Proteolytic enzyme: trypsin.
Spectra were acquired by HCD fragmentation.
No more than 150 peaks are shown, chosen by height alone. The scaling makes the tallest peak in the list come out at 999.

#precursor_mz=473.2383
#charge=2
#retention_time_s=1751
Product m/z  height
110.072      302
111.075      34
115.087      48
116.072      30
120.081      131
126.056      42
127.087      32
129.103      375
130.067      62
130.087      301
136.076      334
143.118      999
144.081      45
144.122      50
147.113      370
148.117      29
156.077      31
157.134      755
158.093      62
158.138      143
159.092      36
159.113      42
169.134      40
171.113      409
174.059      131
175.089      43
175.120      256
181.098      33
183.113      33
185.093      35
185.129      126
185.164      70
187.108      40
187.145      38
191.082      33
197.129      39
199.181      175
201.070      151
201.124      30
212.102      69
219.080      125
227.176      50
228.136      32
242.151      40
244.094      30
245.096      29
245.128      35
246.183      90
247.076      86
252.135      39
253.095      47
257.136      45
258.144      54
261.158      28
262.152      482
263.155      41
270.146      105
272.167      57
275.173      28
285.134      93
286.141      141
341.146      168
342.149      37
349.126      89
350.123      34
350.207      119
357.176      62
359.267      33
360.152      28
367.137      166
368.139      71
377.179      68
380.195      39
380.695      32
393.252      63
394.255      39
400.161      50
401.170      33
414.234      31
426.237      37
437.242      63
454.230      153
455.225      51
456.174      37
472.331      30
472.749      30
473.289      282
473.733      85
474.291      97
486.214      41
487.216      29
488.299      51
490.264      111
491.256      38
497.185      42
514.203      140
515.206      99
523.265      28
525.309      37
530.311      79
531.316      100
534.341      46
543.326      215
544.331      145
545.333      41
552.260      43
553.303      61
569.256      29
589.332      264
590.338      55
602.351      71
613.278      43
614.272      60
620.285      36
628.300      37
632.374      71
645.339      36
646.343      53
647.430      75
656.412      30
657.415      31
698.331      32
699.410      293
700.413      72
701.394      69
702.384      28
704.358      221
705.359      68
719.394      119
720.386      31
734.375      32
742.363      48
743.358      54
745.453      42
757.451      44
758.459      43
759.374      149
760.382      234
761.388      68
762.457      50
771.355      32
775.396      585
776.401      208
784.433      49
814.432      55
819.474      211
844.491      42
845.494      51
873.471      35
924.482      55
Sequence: MDPNELVK (90%)
Theoretical neutral mass: 944.4637 Da | Error: -1.8 ppm | Bonds covered: 6 of 7 | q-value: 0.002 | Observed mass: 944.462 Da | Order not fixed by the main ion series: N4-E5
Assignments:
129.10  y1-H2O
130.09  y1-NH3
147.11  y1
148.12  y1 13C
219.08  a2
246.18  y2
247.08  b2
350.21  y6²⁺
359.27  y3
602.35  y5
699.41  y6
700.41  y6 13C
814.43  y7